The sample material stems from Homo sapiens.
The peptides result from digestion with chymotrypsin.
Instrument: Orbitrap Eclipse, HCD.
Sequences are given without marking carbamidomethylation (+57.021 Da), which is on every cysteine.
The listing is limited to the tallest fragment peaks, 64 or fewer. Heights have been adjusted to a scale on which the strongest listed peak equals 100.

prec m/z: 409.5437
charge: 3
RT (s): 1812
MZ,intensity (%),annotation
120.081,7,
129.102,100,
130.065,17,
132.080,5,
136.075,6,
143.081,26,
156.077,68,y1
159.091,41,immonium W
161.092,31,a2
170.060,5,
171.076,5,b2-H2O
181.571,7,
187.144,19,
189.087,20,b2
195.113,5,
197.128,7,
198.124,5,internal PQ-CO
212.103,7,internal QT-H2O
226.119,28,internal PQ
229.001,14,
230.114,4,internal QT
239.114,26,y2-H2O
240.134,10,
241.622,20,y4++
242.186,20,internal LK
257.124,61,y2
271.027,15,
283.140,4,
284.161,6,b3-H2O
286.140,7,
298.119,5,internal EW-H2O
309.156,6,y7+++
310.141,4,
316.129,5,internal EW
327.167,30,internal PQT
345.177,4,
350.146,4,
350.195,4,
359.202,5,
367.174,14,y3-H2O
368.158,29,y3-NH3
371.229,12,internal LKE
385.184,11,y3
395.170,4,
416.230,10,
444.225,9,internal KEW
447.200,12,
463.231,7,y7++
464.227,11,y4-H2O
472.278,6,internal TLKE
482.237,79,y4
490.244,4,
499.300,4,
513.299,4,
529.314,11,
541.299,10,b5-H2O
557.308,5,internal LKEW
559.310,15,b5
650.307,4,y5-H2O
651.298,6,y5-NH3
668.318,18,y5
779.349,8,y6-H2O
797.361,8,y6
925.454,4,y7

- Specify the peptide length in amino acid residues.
  Peptide length = 10 residues.

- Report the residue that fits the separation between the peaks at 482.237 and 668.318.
  Delta = 186.081; match: tryptophan (W) (residue mass 186.079).

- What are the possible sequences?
  1. STLKEWPQTH (confidence 99%)